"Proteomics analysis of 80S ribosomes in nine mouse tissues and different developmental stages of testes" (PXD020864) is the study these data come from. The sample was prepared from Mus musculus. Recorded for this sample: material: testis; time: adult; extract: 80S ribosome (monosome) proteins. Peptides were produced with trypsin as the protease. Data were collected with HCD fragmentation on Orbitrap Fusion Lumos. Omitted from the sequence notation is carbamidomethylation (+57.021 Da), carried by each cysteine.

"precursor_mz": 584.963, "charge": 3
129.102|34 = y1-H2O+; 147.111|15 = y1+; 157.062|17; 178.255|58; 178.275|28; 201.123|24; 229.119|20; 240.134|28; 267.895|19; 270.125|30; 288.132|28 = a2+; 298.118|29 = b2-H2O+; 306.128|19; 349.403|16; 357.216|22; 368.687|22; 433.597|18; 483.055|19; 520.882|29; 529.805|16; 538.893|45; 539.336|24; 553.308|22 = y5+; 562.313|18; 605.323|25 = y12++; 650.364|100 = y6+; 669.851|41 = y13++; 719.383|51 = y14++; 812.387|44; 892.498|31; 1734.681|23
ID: EWVESMGGKVPPATHK (probable)
Modifications: none
Theoretical neutral mass: 1751.8665 Da
Explained intensity: 38%
Backbone bonds with an ion: 6 of 15
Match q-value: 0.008
Organism: Mus musculus
Precursor neutral mass: 1751.867 Da